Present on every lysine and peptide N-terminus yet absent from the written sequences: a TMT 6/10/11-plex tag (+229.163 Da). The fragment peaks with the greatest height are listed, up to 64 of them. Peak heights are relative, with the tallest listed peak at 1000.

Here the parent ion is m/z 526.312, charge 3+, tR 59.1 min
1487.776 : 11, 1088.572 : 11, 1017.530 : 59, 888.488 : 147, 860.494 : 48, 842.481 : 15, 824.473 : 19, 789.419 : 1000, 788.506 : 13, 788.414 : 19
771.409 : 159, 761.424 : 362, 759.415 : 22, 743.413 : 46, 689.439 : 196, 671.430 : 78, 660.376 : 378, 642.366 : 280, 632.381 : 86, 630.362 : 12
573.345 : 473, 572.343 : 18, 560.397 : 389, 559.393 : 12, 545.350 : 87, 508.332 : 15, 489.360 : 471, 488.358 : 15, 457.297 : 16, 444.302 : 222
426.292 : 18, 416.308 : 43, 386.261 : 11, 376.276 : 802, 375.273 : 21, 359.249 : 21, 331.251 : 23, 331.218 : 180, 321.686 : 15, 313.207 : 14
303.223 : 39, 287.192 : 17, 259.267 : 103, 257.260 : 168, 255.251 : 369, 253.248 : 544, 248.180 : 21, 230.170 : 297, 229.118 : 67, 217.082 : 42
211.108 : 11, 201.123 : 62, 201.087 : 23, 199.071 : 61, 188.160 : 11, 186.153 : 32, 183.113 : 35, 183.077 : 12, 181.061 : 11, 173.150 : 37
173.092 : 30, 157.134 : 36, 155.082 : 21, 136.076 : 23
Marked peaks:
376.28  y1
489.36  y2
560.40  y3
689.44  y4
788.51  y5
331.22  b1
444.30  b2
573.35  b3
660.38  b4
789.42  b5
888.49  b6
1017.53  b7
1088.57  b8
359.25  y1-NH3
671.43  y4-H2O
426.29  b2-H2O
642.37  b4-H2O
771.41  b5-H2O
303.22  a1
416.31  a2
545.35  a3
632.38  a4
761.42  a5
860.49  a6
173.09  int. EA-CO
183.08  int. EA-H2O
199.07  int. ES-H2O
201.09  int. EA
201.12  int. EV-CO
211.11  int. EV-H2O
217.08  int. ES
229.12  int. EV
230.17  tag ion
Best hit: TLESEVEALK 99%
Modified residues: only the fixed ones; Monoisotopic mass: 1575.9125 Da; Matched intensity: 78%; Bonds covered: 9 of 9; Species: Pisum sativum; Observed mass: 1575.914 Da; Order not fixed by the main ion series: none

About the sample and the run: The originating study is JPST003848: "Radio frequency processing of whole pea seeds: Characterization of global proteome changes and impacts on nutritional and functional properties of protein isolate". Source organism: Lathyrus oleraceus subsp. oleraceus. Recorded for this sample: material: seed protein isolate. Cleavage enzyme: trypsin. The spectra were recorded on Q Exactive.